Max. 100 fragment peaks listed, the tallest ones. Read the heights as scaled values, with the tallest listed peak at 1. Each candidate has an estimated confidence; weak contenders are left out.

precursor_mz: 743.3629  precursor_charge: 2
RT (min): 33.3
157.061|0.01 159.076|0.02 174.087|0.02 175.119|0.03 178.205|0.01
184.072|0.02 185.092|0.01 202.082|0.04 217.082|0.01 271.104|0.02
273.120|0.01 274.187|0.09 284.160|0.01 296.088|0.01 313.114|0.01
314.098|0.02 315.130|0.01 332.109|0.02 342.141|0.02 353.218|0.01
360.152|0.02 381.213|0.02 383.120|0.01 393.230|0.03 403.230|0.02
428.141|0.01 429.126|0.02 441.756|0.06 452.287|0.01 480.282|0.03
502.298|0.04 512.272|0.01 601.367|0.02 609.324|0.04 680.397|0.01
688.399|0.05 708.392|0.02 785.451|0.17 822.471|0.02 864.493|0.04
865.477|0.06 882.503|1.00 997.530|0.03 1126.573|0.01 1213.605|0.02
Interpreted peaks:
159.076	b2
174.087	int. SN-CO
175.119	y1
184.072	int. SN-H2O
185.092	int. PS
202.082	int. SN
217.082	int. SE
273.120	b3
274.187	y2
284.160	int. PSV
314.098	int. SED-H2O
332.109	int. SED
342.141	b4-H2O
360.152	b4
381.213	int. PPSV
393.230	y7++
403.230	y3
441.756	y8++
480.282	int. PPSVV
502.298	y4
512.272	int. PSVVE
601.367	y5
609.324	int. PPSVVE
688.399	y6
785.451	y7
864.493	y8-H2O
865.477	y8-NH3
882.503	y8
997.530	y9
1126.573	y10
1213.605	y11
Top hit: ASNSEDPPSVVEVR [0.99]
Mods: none; Formula: C61H100N18O25; Mass error: +0.4 ppm; Explained intensity: 91%; Backbone bonds with an ion: 12 of 13; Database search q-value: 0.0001; From protein: Dipeptidyl peptidase 2 (Dpp7, Q9ET22); Position in protein: 459-472; Organism: Mus musculus; Neutral mass: 1484.711 Da; Order not fixed by the main ion series: A1-S2

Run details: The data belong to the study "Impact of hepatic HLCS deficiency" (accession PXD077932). Source species: Mus musculus. Recorded for this sample: run type: fraction series; material: liver; genotype: Hlcs floxed; time: 24 h fasted; tmt mix: eGFP-injected control and iCre-injected Hlcs liver knockout; fraction: 6. Digestion enzyme: trypsin. Fragment spectra were generated by HCD and measured on Orbitrap Fusion Lumos.